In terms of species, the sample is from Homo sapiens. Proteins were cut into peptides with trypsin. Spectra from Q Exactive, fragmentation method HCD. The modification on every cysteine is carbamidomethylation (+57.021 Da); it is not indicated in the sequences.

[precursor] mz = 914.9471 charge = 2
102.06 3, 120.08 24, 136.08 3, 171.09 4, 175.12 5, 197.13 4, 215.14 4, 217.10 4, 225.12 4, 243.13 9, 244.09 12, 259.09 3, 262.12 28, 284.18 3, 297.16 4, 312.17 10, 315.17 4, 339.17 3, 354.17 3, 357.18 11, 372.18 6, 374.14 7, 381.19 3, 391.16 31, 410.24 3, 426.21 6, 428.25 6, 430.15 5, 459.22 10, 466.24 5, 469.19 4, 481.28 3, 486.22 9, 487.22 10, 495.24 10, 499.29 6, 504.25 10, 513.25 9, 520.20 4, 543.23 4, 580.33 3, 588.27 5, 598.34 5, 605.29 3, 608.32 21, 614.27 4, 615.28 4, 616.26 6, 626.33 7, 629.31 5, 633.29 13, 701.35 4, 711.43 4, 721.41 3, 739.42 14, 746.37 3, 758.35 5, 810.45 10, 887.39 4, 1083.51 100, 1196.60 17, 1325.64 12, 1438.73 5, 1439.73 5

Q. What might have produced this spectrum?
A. FNELEIPVEEYSFGR, 99%

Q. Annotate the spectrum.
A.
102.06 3 [imm E], 120.08 24 [imm F], 136.08 3 [imm Y], 171.09 4 [none], 175.12 5 [y1], 197.13 4 [int. PV], 215.14 4 [int. EL-CO], 217.10 4 [none], 225.12 4 [int. EL-H2O], 243.13 9 [int. EL], 244.09 12 [int. NE], 259.09 3 [int. EE], 262.12 28 [b2], 284.18 3 [none], 297.16 4 [none], 312.17 10 [none], 315.17 4 [none], 339.17 3 [int. NEL-H2O], 354.17 3 [int. ELE-H2O], 357.18 11 [int. NEL], 372.18 6 [int. ELE], 374.14 7 [b3-NH3], 381.19 3 [none], 391.16 31 [b3], 410.24 3 [none], 426.21 6 [none], 428.25 6 [none], 430.15 5 [none], 459.22 10 [none], 466.24 5 [y4], 469.19 4 [none], 481.28 3 [none], 486.22 9 [int. NELE], 487.22 10 [b4-NH3], 495.24 10 [none], 499.29 6 [none], 504.25 10 [b4], 513.25 9 [none], 520.20 4 [none], 543.23 4 [none], 580.33 3 [none], 588.27 5 [none], 598.34 5 [none], 605.29 3 [a5], 608.32 21 [none], 614.27 4 [none], 615.28 4 [b5-H2O], 616.26 6 [b5-NH3], 626.33 7 [none], 629.31 5 [y5], 633.29 13 [b5], 701.35 4 [none], 711.43 4 [none], 721.41 3 [none], 739.42 14 [none], 746.37 3 [b6], 758.35 5 [y6], 810.45 10 [none], 887.39 4 [y7], 1083.51 100 [y9], 1196.60 17 [y10], 1325.64 12 [y11], 1438.73 5 [y12], 1439.73 5 [y12 isotope]

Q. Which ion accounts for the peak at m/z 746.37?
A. m/z 746.37 is assigned as b6, that is, the first 6 residues (FNELEI), charge 1+.

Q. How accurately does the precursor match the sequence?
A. The expected m/z is 914.9412, making the error +6.4 ppm.

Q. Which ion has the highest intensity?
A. m/z 1083.51 is y9: the last 9 residues (PVEEYSFGR), charge 1+.